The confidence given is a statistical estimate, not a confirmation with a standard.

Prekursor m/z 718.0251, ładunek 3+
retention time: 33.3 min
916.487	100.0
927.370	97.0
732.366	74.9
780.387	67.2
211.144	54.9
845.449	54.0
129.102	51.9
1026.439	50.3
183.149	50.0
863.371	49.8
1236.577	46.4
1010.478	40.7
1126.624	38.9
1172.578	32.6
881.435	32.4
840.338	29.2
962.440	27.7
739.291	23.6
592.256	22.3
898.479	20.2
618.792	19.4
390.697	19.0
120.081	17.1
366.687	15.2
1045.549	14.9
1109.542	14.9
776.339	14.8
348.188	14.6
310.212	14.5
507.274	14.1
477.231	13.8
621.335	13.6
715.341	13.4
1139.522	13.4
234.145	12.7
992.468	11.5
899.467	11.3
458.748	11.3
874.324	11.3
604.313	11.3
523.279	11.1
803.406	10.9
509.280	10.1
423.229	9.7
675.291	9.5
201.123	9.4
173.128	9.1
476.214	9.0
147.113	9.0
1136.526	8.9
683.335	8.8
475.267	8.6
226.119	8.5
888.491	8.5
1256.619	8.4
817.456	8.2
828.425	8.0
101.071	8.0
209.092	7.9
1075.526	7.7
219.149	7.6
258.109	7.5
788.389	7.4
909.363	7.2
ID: KFAQEQIAPLVSTM[+15.9949]DENSK
Posterior probability: 99%
Molecular formula: C92H150N24O33S
Monoisotopic mass: 2151.0518 Da
Bonds covered: 15 of 18
Organism: Homo sapiens
Peak labels: {"101.071": "immonium Q", "120.081": "immonium F", "129.102": "y1-H2O", "147.113": "y1", "183.149": "internal PL-CO", "211.144": "internal PL", "234.145": "y2", "258.109": "internal QE", "310.212": "internal PLV", "348.188": "y3", "366.687": "b6^2+", "423.229": "b7^2+", "458.748": "b8^2+", "475.267": "b4", "476.214": "internal FAQE", "477.231": "y4", "507.274": "b9^2+", "592.256": "y5", "604.313": "b5", "618.792": "y11^2+", "675.291": "y6-CH4SO", "715.341": "b6-NH3", "732.366": "b6", "739.291": "y6", "776.339": "y7-CH4SO", "817.456": "a7", "828.425": "b7-NH3", "840.338": "y7", "845.449": "b7", "863.371": "y8-CH4SO", "888.491": "a8", "898.479": "b8-H2O", "899.467": "b8-NH3", "909.363": "y8-H2O", "916.487": "b8", "927.370": "y8", "962.440": "y9-CH4SO", "1026.439": "y9", "1075.526": "y10-CH4SO", "1126.624": "b10", "1139.522": "y10", "1172.578": "y11-CH4SO", "1236.577": "y11"}

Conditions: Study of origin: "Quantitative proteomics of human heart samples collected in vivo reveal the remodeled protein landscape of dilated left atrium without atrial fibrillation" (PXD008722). Sample organism: Homo sapiens. Sample conditions: material: right atrium biopsy; clinical group: mitral valve regurgitation; fraction: 9. Protease used: trypsin. Spectra from Q Exactive, fragmentation method HCD.